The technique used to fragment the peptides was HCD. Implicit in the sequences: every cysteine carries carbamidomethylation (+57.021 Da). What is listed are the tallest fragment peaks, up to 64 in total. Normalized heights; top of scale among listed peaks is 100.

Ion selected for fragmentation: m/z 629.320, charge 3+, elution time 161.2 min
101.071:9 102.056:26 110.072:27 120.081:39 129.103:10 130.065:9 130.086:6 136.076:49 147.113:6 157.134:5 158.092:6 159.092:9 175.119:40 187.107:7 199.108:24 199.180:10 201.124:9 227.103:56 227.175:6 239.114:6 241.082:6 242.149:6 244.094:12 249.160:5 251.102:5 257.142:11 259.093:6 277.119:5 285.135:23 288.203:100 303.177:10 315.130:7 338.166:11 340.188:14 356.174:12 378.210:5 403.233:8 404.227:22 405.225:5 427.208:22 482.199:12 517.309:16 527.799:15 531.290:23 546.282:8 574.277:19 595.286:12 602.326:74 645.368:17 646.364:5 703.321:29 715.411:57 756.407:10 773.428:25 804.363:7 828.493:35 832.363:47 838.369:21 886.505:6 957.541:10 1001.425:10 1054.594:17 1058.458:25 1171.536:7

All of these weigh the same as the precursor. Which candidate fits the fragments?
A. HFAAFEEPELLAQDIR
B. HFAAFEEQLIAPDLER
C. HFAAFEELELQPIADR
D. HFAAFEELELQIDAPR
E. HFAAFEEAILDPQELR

A, peptide HFAAFEEPELLAQDIR. Looking at matched b and y ions, we get 18 for A, 9 for B, 9 for C, 9 for D and 10 for E.

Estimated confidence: 99%
Peak identities: immonium Q at 101.07, immonium E at 102.06, immonium H at 110.07, immonium F at 120.08, y1-NH3 at 158.09, y1 at 175.12, internal EP-CO at 199.11, internal LL-CO at 199.18, internal EP at 227.10, internal LL at 227.18, internal EE-H2O at 241.08, internal QD at 244.09, a2 at 257.14, internal EE at 259.09, internal FE at 277.12, b2 at 285.14, y2 at 288.20, internal AQD at 315.13, internal PEL at 340.19, b3 at 356.17, y3 at 403.23, b4 at 427.21, y9++ at 527.80, y4 at 531.29, a5 at 546.28, b5 at 574.28, y5 at 602.33, b6 at 703.32, y6 at 715.41, a7 at 804.36, y7 at 828.49, b7 at 832.36, y8 at 957.54, y9 at 1054.59, b9 at 1058.46, b10 at 1171.54